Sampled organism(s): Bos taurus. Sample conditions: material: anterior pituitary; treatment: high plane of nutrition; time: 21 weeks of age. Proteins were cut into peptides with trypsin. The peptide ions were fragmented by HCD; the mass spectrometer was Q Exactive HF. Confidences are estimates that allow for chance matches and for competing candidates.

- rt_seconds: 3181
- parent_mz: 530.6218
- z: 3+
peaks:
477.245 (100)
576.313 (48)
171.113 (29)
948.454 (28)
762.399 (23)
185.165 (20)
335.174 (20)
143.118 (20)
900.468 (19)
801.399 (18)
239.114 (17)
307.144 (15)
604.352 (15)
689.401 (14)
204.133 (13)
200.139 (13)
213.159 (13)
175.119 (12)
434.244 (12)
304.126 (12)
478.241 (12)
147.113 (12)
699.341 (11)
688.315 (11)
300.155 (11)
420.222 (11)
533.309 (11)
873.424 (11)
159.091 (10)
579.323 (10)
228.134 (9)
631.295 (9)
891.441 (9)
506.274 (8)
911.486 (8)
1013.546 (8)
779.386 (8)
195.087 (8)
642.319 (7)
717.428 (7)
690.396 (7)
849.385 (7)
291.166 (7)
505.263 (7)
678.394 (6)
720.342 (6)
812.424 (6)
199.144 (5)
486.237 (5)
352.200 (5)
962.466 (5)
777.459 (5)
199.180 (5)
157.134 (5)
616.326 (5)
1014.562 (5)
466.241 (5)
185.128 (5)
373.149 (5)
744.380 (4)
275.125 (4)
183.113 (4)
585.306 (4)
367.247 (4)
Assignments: 147.113 = y1, 200.139 = a2, 204.133 = y2, 228.134 = b2, 307.144 = b5-H2O++, 335.174 = y3, 434.244 = y4, 533.309 = y5, 604.352 = y6, 631.295 = b5, 717.428 = y7, 744.380 = b6, 873.424 = b7
Top candidate: NLHHELELAVVMGK
Posterior probability: 99%
Competing matches: none in contention
Mods: none; Explained intensity: 20%; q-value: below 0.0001; Organism: Bos taurus; Measured neutral mass: 1588.844 Da
Probable co-eluting peptide: LGEWVGLC(+57.02)K, 2+, precursor 531.28. Ions: 171.113 = b2, 300.155 = b3, 477.245 = y4, 486.237 = b4, 576.313 = y5, 585.306 = b5, 762.399 = y6, 891.441 = y7, 948.454 = y8